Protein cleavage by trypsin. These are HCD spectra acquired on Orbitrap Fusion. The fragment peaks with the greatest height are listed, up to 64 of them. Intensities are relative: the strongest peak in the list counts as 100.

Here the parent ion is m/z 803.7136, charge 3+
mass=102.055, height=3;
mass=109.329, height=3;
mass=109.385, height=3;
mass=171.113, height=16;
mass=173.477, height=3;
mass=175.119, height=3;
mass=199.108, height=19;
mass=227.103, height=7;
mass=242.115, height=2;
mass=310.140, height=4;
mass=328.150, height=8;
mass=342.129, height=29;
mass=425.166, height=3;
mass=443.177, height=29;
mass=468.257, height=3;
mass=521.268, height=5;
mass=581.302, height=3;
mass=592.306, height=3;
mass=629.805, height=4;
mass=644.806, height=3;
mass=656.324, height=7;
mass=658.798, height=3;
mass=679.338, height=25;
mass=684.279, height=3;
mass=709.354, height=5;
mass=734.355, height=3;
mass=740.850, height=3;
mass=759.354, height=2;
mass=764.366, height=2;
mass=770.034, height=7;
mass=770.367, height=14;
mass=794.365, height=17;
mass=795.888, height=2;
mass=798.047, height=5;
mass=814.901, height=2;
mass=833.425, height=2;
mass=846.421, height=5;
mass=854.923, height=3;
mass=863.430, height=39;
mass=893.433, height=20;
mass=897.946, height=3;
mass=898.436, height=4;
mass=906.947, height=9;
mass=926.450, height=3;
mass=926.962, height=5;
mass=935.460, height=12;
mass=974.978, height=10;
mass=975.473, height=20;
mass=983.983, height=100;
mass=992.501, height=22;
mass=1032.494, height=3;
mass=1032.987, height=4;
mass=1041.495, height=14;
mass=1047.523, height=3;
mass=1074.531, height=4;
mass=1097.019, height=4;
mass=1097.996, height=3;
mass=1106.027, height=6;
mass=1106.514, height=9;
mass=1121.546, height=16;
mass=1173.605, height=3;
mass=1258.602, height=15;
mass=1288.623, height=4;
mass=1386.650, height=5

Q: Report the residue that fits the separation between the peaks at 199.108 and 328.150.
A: Spacing 129.042 -> glutamate (E), residue mass 129.043.

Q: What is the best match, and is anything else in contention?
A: TPEDPGSPK(gg)QHEVVDSAGTSTR (0.99)

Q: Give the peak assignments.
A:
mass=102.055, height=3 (imm(E));
mass=109.329, height=3 (?);
mass=109.385, height=3 (?);
mass=171.113, height=16 (a2);
mass=173.477, height=3 (?);
mass=175.119, height=3 (y1);
mass=199.108, height=19 (b2);
mass=227.103, height=7 (internal-PE);
mass=242.115, height=2 (internal-PGS);
mass=310.140, height=4 (b3-18);
mass=328.150, height=8 (b3);
mass=342.129, height=29 (internal-PED);
mass=425.166, height=3 (b4-18);
mass=443.177, height=29 (b4);
mass=468.257, height=3 (internal-PK(gg)Q);
mass=521.268, height=5 (y5);
mass=581.302, height=3 (internal-PGSPK(gg));
mass=592.306, height=3 (y6);
mass=629.805, height=4 (y12^2);
mass=644.806, height=3 (b11^2);
mass=656.324, height=7 (?);
mass=658.798, height=3 (?);
mass=679.338, height=25 (y7);
mass=684.279, height=3 (b7);
mass=709.354, height=5 (?);
mass=734.355, height=3 (internal-PK(gg)QHE);
mass=740.850, height=3 (?);
mass=759.354, height=2 (?);
mass=764.366, height=2 (?);
mass=770.034, height=7 (y21^3);
mass=770.367, height=14 (y21^3+i);
mass=794.365, height=17 (y8);
mass=795.888, height=2 (?);
mass=798.047, height=5 (prec-17^3);
mass=814.901, height=2 (y14^2);
mass=833.425, height=2 (internal-PK(gg)QHEV);
mass=846.421, height=5 (?);
mass=854.923, height=3 (y15-17^2);
mass=863.430, height=39 (y15^2);
mass=893.433, height=20 (y9);
mass=897.946, height=3 (y16-18^2);
mass=898.436, height=4 (y16-17^2);
mass=906.947, height=9 (y16^2);
mass=926.450, height=3 (y17-18^2);
mass=926.962, height=5 (?);
mass=935.460, height=12 (y17^2);
mass=974.978, height=10 (y18-18^2);
mass=975.473, height=20 (y10-17);
mass=983.983, height=100 (y18^2);
mass=992.501, height=22 (y10);
mass=1032.494, height=3 (y19-18^2);
mass=1032.987, height=4 (y19-17^2);
mass=1041.495, height=14 (y19^2);
mass=1047.523, height=3 (?);
mass=1074.531, height=4 (?);
mass=1097.019, height=4 (y20-18^2);
mass=1097.996, height=3 (?);
mass=1106.027, height=6 (y20^2);
mass=1106.514, height=9 (?);
mass=1121.546, height=16 (y11);
mass=1173.605, height=3 (?);
mass=1258.602, height=15 (y12);
mass=1288.623, height=4 (?);
mass=1386.650, height=5 (y13)